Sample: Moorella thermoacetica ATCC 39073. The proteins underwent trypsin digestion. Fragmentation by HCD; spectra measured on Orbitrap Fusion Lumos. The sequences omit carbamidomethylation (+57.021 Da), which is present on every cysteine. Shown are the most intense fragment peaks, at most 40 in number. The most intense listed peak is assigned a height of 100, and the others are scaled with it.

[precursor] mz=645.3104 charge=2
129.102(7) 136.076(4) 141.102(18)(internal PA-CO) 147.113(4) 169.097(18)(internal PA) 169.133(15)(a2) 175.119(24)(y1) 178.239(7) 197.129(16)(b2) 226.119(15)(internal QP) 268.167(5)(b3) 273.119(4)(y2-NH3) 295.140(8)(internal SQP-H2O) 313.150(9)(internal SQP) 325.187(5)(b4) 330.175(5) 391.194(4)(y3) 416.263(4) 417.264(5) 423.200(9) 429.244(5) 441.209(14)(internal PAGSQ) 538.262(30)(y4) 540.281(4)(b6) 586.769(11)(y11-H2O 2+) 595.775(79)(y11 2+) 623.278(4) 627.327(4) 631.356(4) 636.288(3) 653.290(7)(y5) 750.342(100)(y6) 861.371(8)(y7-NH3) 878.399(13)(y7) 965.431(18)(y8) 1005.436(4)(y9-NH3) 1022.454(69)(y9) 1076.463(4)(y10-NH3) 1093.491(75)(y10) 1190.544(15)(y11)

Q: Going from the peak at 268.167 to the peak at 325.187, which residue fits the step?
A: Peak-to-peak difference 57.020; matches glycine (G), residue mass 57.021.

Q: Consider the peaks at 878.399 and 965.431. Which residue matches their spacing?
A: gap=87.032; residue=serine (S); residue mass=87.032

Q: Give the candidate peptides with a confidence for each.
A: VPAGSQPDFTDR
Match probability: 99%
Other possibilities: none found

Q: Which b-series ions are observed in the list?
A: b2, b3, b4 and b6.

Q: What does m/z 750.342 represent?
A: m/z 750.342 corresponds to y6, i.e. the last 6 residues (PDFTDR), charge 1+.

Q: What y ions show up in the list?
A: y1, y3, y4, y5, y6, y7, y8, y9, y10 and y11.